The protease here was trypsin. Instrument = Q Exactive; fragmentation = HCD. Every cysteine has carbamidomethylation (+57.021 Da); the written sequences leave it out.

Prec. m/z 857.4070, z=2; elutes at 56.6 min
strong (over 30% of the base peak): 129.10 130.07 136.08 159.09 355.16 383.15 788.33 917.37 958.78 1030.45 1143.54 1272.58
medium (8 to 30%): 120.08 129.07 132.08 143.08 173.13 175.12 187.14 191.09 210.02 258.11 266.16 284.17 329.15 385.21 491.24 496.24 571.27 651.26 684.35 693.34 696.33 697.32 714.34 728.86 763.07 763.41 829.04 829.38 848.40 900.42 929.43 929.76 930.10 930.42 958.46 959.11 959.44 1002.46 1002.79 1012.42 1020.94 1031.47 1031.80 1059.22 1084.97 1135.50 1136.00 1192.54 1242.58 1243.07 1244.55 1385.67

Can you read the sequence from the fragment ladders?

Neutral precursor mass: 1712.799 Da, from m/z 857.4070 at charge 2+.

For the y series, read from the C-terminus and start from water plus a proton (19.018):
y1 175.12: +156.10 = R
y(n) 491.24: +316.12 = maybe C(+57.02) + R; order not shown
y(n) 651.26: +160.02 = C(+57.02)
y(n) 788.33: +137.07 = H
y(n) 917.37: +129.04 = E
y(n) 1030.45: +113.08 = L/I
y(n) 1143.54: +113.09 = L/I
y(n) 1272.58: +129.04 = E
y(n) 1385.67: +113.09 = L/I
The whole peptide (MH+) lies 328.14 above the last y ion, matching a gap (residues unknown)

From the N-terminus, the b series, with one proton (1.007) as its origin:
b(n) 129.07: +128.06 = maybe Q, or A + G; order not shown
b(n) 258.11: +129.04 = E
b(n) 329.15: +71.04 = A
b(n) 571.27: +242.12 = maybe E + L/I, or K + N, or N + Q; order not shown
b(n) 684.35: +113.08 = L/I

Sequence with mass gaps: <gap 128.06>EALELLEHC<gap 316.12>R. Any L could be I.

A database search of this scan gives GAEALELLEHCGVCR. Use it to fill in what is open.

128.06 = GA (calculated 128.059)
316.12 = GVC[+57.0215] (calculated 316.121)
Whole peptide: calculated 1712.797 Da, measured 1712.799.

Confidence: 99%
Marked peaks: 129.07 = b2, 175.12 = y1, 258.11 = b3, 329.15 = b4, 491.24 = y4, 571.27 = b6, 651.26 = y5, 684.35 = b7, 693.34 = y11²⁺, 728.86 = y12²⁺, 788.33 = y6, 848.40 = parent-H2O²⁺, 917.37 = y7, 1030.45 = y8, 1143.54 = y9, 1272.58 = y10, 1385.67 = y11